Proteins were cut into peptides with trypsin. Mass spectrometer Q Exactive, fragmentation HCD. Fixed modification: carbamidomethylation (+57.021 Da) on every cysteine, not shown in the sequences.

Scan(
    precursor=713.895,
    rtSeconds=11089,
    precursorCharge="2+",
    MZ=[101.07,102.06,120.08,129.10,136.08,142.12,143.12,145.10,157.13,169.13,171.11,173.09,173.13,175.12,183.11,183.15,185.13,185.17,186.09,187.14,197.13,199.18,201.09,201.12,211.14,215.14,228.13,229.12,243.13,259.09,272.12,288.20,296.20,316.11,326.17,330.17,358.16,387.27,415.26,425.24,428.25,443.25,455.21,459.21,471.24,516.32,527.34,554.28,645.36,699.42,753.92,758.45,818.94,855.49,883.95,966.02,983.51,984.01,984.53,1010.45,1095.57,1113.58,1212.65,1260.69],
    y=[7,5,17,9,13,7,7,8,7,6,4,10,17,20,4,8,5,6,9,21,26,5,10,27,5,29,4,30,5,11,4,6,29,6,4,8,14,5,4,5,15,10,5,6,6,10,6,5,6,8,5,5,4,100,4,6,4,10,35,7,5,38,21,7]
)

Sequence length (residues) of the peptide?
Length: 12 residues.

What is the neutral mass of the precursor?
By the relation M = (m/z − 1.00728) × 2, M is 1425.775 Da.

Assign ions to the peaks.
imm(E): 102.06
int TV-CO: 173.13
y1: 175.12
int TV-H2O: 183.11
int PL-CO: 183.15
a2: 187.14
b2-H2O: 197.13
int TV: 201.12
int PL: 211.14
b2: 215.14
int VE: 229.12
int LE: 243.13
int EE: 259.09
y2: 288.20
b3-H2O: 296.20
int TVE: 330.17
int VEE: 358.16
y3: 387.27
a4: 415.26
b4-H2O: 425.24
y7++: 428.25
b4: 443.25
int VEEP: 455.21
int TVEE: 459.21
y4: 516.32
b5-H2O: 554.28
y5: 645.36
y6: 758.45
y7: 855.49
y8: 984.53
y9-H2O: 1095.57
y9: 1113.58
y10: 1212.65

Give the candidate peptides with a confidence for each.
{"LTVEEPLEEVLR": 0.99}